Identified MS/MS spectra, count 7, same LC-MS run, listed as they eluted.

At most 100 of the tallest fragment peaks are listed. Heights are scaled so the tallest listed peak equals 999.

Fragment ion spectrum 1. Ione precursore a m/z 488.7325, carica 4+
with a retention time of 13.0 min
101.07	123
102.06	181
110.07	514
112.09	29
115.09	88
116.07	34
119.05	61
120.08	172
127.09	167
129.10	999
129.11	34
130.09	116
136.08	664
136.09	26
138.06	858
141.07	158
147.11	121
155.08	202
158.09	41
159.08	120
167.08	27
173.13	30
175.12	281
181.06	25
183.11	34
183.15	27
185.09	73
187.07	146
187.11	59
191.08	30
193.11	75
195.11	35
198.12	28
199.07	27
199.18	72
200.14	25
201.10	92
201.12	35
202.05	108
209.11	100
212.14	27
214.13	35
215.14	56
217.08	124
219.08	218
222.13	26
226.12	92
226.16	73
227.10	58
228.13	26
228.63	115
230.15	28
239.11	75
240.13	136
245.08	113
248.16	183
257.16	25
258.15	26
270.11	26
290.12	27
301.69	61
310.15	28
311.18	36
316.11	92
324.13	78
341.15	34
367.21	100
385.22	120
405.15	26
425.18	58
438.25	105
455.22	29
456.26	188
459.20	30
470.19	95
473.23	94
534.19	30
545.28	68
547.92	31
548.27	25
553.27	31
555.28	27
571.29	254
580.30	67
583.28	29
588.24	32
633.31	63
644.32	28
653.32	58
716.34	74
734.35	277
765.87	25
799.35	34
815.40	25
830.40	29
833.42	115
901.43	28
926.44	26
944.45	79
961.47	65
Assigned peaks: y1 +K = 147.11, y2 +T = 248.16, y3 +H = 385.22, y3++ = 193.11, y4 +A = 456.26, y4++ = 228.63, y5 +D = 571.29, y6 +Y = 734.35, y7 +V = 833.42, y8 +Q = 961.47, y9++ +K = 545.28, y11++ +SE = 653.32, b2 +AM[+15.9949] = 219.08, b3 +A = 290.12, b4 +D = 405.15, b5 +E = 534.19, y1-H2O = 129.10, y1-NH3 = 130.09, y2-H2O = 230.15, y2-NH3++ = 116.07, y3-H2O = 367.21, y4-H2O = 438.25, y5-H2O = 553.27, y6-H2O = 716.34, y7-H2O = 815.40, y8-NH3 = 944.45, y11-H2O++ = 644.32, b2-CH4SO = 155.08, b3-CH4SO = 226.12, b4-CH4SO = 341.15, b5-CH4SO = 470.19, b8-CH4SO = 799.35, a2 = 191.08, int(AHT) = 310.15, int(ADE) = 316.11, int(DAH) = 324.13, int(DAHT) = 425.18, int(SEKQ) = 473.23, imm Q = 101.07, imm E = 102.06, imm H = 110.07, imm Y = 136.08
ID: AM[+15.9949]ADELSEKQVYDAHTK
Assignment confidence: high
Not ruled out: nothing close
PTMs: oxidation on M2 | Intensity explained: 58% | Backbone bonds with an ion: 14 of 16 | Order not shown by the fragments: A1-M2, S7-E8

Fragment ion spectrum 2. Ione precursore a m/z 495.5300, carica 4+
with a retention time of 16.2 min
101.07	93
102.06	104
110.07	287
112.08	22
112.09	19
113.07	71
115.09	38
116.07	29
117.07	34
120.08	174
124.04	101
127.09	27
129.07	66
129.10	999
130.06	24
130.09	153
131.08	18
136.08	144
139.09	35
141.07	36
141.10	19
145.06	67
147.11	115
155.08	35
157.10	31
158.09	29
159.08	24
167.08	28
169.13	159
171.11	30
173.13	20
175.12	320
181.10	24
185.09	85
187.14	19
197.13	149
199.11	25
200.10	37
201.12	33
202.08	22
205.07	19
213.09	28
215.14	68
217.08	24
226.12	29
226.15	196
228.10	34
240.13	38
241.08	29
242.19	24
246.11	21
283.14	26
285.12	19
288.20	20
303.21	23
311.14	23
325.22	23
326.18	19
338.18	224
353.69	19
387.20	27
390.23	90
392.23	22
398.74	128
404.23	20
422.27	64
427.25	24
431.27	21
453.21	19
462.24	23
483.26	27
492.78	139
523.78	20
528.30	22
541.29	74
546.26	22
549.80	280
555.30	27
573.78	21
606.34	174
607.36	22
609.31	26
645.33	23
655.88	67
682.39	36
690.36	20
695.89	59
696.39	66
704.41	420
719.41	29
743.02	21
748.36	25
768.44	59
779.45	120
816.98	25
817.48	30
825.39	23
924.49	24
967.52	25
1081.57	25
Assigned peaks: y1 +R = 175.12, y2 +L = 288.20, y7++ = 398.74, y9++ +ST = 492.78, y10++ +N = 549.80, y11++ +I = 606.34, y12++ +V = 655.88, y13++ +P = 704.41, y15++ +PK = 816.98, b2 +SG = 145.06, b3 +T = 246.11, y1-NH3 = 158.09, y6-NH3 = 682.39, y7-NH3 = 779.45, y7-NH3++ = 390.23, y10-NH3 = 1081.57, y10-NH3++ = 541.29, y13-NH3++ = 695.89, b3-H2O = 228.10, b7-H2O++ = 326.18, a2 = 117.07, int(KPV) = 325.22, int(PKPV) = 422.27, imm R-NH3 = 112.09, y13-NH3++ 13C = 696.39, y15++ 13C = 817.48
ID: SGTTPKPVINSTPGRTPLR
Assignment confidence: high
Not ruled out: nothing close
PTMs: none | Intensity explained: 34% | Backbone bonds with an ion: 11 of 18 | Order not shown by the fragments: S1-G2, P5-K6, S11-T12, P13-P17

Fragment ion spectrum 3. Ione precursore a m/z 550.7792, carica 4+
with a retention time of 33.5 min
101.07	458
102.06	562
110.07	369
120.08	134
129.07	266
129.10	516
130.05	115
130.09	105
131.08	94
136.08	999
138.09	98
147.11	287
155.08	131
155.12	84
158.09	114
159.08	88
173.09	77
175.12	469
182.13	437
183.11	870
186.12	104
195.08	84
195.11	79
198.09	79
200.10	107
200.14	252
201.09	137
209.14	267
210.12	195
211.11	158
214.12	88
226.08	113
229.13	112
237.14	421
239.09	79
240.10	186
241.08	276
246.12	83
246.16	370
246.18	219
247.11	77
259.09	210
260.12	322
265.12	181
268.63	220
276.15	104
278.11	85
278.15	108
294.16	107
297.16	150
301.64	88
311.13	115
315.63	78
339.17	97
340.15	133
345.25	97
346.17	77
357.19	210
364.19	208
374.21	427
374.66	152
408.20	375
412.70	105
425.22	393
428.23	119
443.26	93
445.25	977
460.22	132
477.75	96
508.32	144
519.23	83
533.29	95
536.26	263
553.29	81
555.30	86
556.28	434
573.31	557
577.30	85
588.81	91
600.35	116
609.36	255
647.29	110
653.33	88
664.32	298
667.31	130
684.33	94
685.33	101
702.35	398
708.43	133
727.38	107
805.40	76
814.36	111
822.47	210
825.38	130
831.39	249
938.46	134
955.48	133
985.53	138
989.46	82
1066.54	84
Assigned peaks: y1 +R = 175.12, y2 +A = 246.16, y3 +Q = 374.21, y4 +A = 445.25, y5 +Q = 573.31, y6 +E = 702.35, y7 +E = 831.39, y9 +SA = 989.46, b8 = 955.48, y1-NH3 = 158.09, y2-NH3 = 229.13, y3-NH3 = 357.19, y4-NH3 = 428.23, y5-NH3 = 556.28, y7-NH3 = 814.36, b2-H2O = 210.12, b2-NH3 = 211.11, b3-H2O = 339.17, b3-NH3 = 340.15, b7-NH3 = 825.38, b7-H2O++ = 412.70, b8-NH3 = 938.46, b9-NH3 = 1066.54, b9-H2O++ = 533.29, a1 = 101.07, a2 = 200.14, imm E = 102.06
ID: QVEEAERLKQSAEEQAQAR
Assignment confidence: high
Not ruled out: nothing close
PTMs: none | Intensity explained: 35% | Backbone bonds with an ion: 9 of 18 | Order not shown by the fragments: Q1-L8, K9-Q10, S11-A12

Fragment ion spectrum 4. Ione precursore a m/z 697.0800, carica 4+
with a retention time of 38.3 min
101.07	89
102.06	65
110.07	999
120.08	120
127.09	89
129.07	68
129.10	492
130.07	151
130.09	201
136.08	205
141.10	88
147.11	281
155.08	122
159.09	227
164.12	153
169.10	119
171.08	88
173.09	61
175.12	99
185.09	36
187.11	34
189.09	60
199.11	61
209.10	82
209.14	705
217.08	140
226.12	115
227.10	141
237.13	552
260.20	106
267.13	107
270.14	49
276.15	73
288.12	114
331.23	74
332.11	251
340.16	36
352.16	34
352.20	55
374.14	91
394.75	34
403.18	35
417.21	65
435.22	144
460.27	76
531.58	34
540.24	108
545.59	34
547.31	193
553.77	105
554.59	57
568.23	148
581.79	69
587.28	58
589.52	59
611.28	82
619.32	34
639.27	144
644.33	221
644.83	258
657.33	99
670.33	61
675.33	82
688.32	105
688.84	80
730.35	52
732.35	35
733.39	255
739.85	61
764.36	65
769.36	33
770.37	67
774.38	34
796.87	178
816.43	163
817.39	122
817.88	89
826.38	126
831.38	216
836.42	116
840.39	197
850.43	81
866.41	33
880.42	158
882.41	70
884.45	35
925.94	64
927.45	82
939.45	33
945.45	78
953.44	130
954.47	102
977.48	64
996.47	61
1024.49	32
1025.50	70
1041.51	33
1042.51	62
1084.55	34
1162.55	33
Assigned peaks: y1 +K = 147.11, y2 +I = 260.20, y3 +A = 331.23, y4 +E = 460.27, y5 +S = 547.31, y6 +W = 733.39, y7 +M[+15.9949] = 880.42, y9++ +PE = 553.77, b2 +TD = 217.08, b3 +D = 332.11, b5 +VH = 568.23, b6 +A = 639.27, b14++ = 739.85, b15++ +N = 796.87, b15+++ = 531.58, b16++ +S = 840.39, b18++ +PE = 953.44, y1-H2O = 129.10, y1-NH3 = 130.09, y7-CH4SO = 816.43, b10-H2O++ = 540.24, b16-H2O++ = 831.38, a2 = 189.09, a6 = 611.28, int(PGA) = 226.12, int(SEA) = 288.12, int(PGAN) = 340.16, int(DVH) = 352.16, int(PEM[+15.9949]) = 374.14, imm E = 102.06, imm H = 110.07, imm W = 159.09
ID: TDDVHAKDNTRPGANSPEM[+15.9949]WSEAIK
Assignment confidence: high
Not ruled out: nothing close
PTMs: oxidation on M19 | Intensity explained: 46% | Backbone bonds with an ion: 14 of 24 | Order not shown by the fragments: T1-D2, V4-H5, K7-A14, P17-E18

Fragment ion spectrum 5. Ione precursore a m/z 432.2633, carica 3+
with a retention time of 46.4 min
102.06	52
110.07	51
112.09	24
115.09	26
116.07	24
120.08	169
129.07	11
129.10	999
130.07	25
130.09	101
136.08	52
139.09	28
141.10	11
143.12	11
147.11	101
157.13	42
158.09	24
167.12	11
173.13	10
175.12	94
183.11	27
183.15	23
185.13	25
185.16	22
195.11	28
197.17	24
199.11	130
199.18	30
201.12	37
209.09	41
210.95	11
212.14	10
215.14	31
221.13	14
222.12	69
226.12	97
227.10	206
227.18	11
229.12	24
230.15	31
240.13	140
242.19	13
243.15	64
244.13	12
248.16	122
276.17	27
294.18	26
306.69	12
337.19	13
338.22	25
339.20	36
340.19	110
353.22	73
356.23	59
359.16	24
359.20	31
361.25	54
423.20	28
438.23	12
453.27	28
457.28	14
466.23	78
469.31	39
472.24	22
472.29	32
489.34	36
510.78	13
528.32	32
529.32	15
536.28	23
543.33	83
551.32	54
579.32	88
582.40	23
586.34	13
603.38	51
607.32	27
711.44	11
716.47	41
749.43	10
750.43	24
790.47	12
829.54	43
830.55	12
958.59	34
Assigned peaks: y1 +K = 147.11, y2 +T = 248.16, y3 +I = 361.25, y4 +K = 489.34, y5 +N = 603.38, y6 +L = 716.47, y8 +EL = 958.59, y9++ +P = 528.32, b2 +[-17.0265]-QK = 240.13, b3 +P = 337.19, b4 +E = 466.23, b5 +L = 579.32, y1-H2O = 129.10, y1-NH3 = 130.09, y2-H2O = 230.15, y2-NH3++ = 116.07, b2-H2O = 222.12, a2 = 212.14, a4 = 438.23, a5 = 551.32, int(PEL) = 340.19, int(LNK) = 356.23, int(PELL) = 453.27, int(NKIT) = 457.28, int(LLNK) = 469.31, imm E = 102.06
ID: [-17.0265]-QKPELLNKITK
Assignment confidence: high
Not ruled out: nothing close
PTMs: cyclisation to pyroglutamate on the N-terminus | Intensity explained: 53% | Backbone bonds with an ion: 9 of 10 | Order not shown by the fragments: Q1-K2

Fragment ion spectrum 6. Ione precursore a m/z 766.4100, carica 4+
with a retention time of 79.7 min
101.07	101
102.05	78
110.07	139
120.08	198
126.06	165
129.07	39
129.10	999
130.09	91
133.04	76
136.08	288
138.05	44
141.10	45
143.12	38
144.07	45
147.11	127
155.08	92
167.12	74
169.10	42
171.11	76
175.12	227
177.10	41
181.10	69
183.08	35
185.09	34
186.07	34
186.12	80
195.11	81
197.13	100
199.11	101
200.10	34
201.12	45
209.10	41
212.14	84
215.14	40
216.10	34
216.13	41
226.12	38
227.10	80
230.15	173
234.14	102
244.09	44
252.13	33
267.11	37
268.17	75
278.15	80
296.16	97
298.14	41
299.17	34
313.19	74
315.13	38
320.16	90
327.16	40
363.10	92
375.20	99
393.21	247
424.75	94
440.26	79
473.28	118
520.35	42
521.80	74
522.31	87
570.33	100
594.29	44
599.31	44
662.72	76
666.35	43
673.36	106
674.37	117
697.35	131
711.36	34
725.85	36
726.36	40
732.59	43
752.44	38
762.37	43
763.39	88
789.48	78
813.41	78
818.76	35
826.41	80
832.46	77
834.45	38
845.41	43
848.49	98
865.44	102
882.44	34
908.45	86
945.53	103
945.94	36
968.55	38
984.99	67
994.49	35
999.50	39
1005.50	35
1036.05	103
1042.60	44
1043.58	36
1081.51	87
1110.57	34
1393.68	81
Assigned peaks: y1 +K = 147.11, y2 +S = 234.14, y5 +SC[+57.0215]L = 594.29, y8 +SAL = 865.44, y9 +E = 994.49, y10 +S = 1081.51, y13 +PSK = 1393.68, y13++ = 697.35, y20++ = 1036.05, b2 +TK = 230.15, b3 +Y = 393.21, b5++ +PT = 296.16, y1-H2O = 129.10, y1-NH3 = 130.09, y2-H2O = 216.13, b2-H2O = 212.14, b3-H2O = 375.20, b8-H2O = 845.41, int(PSK) = 313.19, int(PTQ) = 327.16, int(PPLLV) = 520.35, int(PTQSGK) = 599.31, imm Q = 101.07, imm E = 102.05, imm C(cam) = 133.04, imm Y = 136.08
ID: TKYPTQSGKPPLLVSAPSKSESALSC[+57.0215]LSK at M+1
Assignment confidence: fairly high
Not ruled out: nothing close
PTMs: carbamidomethylation on C26 | Intensity explained: 41% | Backbone bonds with an ion: 11 of 28 | Order not shown by the fragments: T1-K2, P4-T5, Q6-K9, P10-A16, P17-K19, S22-L24, S25-L27

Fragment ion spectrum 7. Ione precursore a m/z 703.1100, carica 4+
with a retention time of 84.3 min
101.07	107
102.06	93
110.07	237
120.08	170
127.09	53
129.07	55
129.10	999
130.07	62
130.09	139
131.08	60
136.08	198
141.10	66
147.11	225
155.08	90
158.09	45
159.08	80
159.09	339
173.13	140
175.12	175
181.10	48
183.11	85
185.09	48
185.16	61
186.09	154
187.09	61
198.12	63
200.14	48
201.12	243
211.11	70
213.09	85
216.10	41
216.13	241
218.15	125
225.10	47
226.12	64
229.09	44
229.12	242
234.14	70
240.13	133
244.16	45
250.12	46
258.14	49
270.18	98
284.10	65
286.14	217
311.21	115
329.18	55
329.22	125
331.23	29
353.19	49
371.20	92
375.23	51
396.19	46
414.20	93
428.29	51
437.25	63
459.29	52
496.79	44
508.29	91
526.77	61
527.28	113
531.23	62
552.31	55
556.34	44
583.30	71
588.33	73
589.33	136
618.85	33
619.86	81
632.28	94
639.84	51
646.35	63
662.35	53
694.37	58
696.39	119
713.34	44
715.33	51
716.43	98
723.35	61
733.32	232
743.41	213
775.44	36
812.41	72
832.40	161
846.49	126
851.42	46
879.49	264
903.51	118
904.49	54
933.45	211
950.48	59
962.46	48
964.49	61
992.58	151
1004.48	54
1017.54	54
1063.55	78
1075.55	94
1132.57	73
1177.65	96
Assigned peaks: y1 +K = 147.11, y2 +S = 234.14, y3 +H = 371.20, y4 +C[+57.0215] = 531.23, y5 +T = 632.28, y6 +T = 733.32, y7 +V = 832.40, y8 +T = 933.45, y9 +A = 1004.48, b2 +SK = 216.13, b3 +I = 329.22, b4 +V = 428.29, b6 +GA = 556.34, b10++ = 526.77, b11++ +L = 583.30, b12++ +L = 639.84, b13++ +L = 696.39, y1-H2O = 129.10, y1-NH3 = 130.09, b2-H2O = 198.12, b3-H2O = 311.21, int(GAP) = 226.12, int(IVG) = 270.18, int(PM[+15.9949]HDLL) = 723.35, imm H = 110.07, imm W = 159.09
ID: SKIVGAPM[+15.9949]HDLLLWNNATVTTC[+57.0215]HSK
Assignment confidence: high
Not ruled out: nothing close
PTMs: oxidation on M8 and carbamidomethylation on C22 | Intensity explained: 39% | Backbone bonds with an ion: 17 of 24 | Order not shown by the fragments: S1-K2, G5-A6, P7-D10, W14-N16

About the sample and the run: The biological source of the sample is Homo sapiens. Proteome profiling of primary human endothelial cells and fibroblasts activated with interleukin 1-beta, fractionated into secreted, cytoplasmic and nuclear proteins and quantified label-free. This dataset holds the nuclear protein fraction of untreated (control) normal human dermal fibroblasts. Sample conditions: material: primary fibroblasts; treatment: untreated control; extract: nuclear protein fraction; method: LC-MS/MS Q Exactive, data-dependent, label-free. The sample was digested using trypsin. The technique used to fragment the peptides was HCD.